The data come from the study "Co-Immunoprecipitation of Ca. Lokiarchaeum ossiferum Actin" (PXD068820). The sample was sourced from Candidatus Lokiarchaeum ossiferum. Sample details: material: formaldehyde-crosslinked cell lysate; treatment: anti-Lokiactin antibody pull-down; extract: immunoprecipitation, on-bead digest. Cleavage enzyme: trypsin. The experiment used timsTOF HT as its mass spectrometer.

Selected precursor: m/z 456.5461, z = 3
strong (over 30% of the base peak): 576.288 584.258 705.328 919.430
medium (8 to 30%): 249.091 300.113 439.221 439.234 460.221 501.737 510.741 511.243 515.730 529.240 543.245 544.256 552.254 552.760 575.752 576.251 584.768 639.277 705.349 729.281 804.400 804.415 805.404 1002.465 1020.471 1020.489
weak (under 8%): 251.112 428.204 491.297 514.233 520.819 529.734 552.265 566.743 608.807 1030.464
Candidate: SIM[+15.9949]TDVEHYTR
Estimated confidence: firm, 99%
Mods: oxidation on M3
Calculated monoisotopic mass: 1366.6187 Da
Mass error: -1.6 ppm
Intensity explained: 62%
Bond coverage: 7 of 10
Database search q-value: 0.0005
Taxon: Candidatus Lokiarchaeum
Termini: one end was not made by the enzyme
Stretches of unproven order: S1-I2, Y9-R11
Peak labels:
439.234	y3
576.288	y4
705.328	y5
804.400	y6
919.430	y7
460.221	y7++
1020.471	y8
510.741	y8++
584.258	y9++
1002.465	y8-H2O
501.737	y8-H2O++
575.752	y9-NH3++
249.091	internal M[+15.9949]T
529.240	internal VEHY
576.251	y9-NH3++ M+1